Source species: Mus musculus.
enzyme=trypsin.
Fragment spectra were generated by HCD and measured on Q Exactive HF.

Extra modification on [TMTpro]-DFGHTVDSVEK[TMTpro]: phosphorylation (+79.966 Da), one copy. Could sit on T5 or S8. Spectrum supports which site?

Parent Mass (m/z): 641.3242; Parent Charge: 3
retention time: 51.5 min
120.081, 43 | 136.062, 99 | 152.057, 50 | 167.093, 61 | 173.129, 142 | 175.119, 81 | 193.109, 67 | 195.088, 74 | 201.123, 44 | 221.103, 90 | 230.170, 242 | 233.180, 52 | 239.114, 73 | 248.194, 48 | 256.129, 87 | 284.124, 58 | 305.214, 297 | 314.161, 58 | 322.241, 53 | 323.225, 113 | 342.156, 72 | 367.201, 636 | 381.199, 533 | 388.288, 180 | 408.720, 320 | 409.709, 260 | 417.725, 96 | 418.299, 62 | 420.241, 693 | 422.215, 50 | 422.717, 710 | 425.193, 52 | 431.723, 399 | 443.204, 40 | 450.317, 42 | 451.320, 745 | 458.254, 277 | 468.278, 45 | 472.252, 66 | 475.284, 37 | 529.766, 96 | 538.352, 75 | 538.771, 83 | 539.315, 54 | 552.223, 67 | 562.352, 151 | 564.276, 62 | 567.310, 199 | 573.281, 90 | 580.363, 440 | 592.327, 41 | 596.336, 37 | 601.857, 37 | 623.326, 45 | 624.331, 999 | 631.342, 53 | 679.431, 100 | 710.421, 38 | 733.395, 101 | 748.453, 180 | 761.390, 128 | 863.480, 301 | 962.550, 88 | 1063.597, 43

Ion(s) b5++ at 431.723 and b7++ at 538.771: match for S8, no match for T5. The modification is on S8: [TMTpro]-DFGHTVDS[Phospho]VEK[TMTpro].

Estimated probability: 0.95
Annotated peaks:
| m/z | ion |
|---|---|
| 120.081 | imm. F |
| 167.093 | GH-CO internal |
| 173.129 | TV-CO internal |
| 195.088 | GH internal |
| 201.123 | TV internal |
| 221.103 | HT-H2O internal |
| 239.114 | HT internal |
| 305.214 | whole tag |
| 342.156 | FGH internal |
| 381.199 | b4++ |
| 420.241 | b1 |
| 422.717 | b5-H2O++ |
| 431.723 | b5++ |
| 443.204 | FGHT internal |
| 451.320 | y1 |
| 472.252 | b6-H2O++ |
| 529.766 | b7-H2O++ |
| 538.771 | b7++ |
| 539.315 | a2 |
| 562.352 | y2-H2O |
| 567.310 | b2 |
| 573.281 | b8-H3PO4++ |
| 580.363 | y2 |
| 596.336 | a3 |
| 624.331 | b3 |
| 679.431 | y3 |
| 733.395 | a4 |
| 748.453 | y4-H3PO4 |
| 761.390 | b4 |
| 863.480 | y5-H3PO4 |
| 962.550 | y6-H3PO4 |
| 1063.597 | y7-H3PO4 |